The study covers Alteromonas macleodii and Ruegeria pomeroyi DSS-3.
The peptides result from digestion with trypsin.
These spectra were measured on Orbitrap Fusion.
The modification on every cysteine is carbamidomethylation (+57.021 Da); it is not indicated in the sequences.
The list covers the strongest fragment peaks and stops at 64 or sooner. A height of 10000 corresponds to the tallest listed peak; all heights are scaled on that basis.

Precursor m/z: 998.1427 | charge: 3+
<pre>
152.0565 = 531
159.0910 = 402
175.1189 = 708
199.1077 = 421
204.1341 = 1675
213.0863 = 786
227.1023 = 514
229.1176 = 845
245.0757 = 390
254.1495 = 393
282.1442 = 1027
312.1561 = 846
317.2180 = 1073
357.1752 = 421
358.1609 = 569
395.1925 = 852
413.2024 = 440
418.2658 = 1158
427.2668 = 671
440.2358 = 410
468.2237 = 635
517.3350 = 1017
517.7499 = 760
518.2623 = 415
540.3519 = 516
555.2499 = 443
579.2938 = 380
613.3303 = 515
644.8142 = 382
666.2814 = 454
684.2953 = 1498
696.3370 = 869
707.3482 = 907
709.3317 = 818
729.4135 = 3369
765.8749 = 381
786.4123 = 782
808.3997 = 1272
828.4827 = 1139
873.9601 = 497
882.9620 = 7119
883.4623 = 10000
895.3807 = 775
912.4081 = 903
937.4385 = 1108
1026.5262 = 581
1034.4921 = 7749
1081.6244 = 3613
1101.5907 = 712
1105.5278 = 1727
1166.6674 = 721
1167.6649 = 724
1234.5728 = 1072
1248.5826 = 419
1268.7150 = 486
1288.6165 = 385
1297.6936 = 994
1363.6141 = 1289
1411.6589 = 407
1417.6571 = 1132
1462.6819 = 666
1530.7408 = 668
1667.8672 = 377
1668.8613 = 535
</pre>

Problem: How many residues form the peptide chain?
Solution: A total of 28 residues.

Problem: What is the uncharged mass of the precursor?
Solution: (m/z − 1.00728) × 3 = 2991.406 Da.

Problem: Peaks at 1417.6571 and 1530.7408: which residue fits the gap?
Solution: Gap: 113.0837 | Match: leucine or isoleucine (L/I) | Residue mass: 113.0841

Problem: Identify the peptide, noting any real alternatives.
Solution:
1. KAAGVLNEDQFDEIVEEAPETGATTMAR (confidence 99%)

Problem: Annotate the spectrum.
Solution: 175.1189 -> y1; 579.2938 -> y5; 707.3482 -> y7; 808.3997 -> y8; 937.4385 -> y9; 1034.4921 -> y10; 517.7499 -> y10²⁺; 1105.5278 -> y11; 1234.5728 -> y12; 1363.6141 -> y13; 1462.6819 -> y14; 427.2668 -> b5; 540.3519 -> b6; 1026.5262 -> b10; 1288.6165 -> b12; 644.8142 -> b12²⁺; 1417.6571 -> b13; 709.3317 -> b13²⁺; 1530.7408 -> b14; 765.8749 -> b14²⁺; 254.1495 -> b3-NH3; 357.1752 -> internal LNE; 358.1609 -> internal DEI
Probable co-eluting peptide: IDPPSWSEPGVVPDVTLGK (2+, m/z 997.02): 204.1341 -> y2; 229.1176 -> b2; 317.2180 -> y3; 418.2658 -> y4; 517.3350 -> y5; 696.3370 -> b6; 729.4135 -> y7; 828.4827 -> y8; 912.4081 -> b8; 1081.6244 -> y11; 1297.6936 -> y13; 1667.8672 -> y16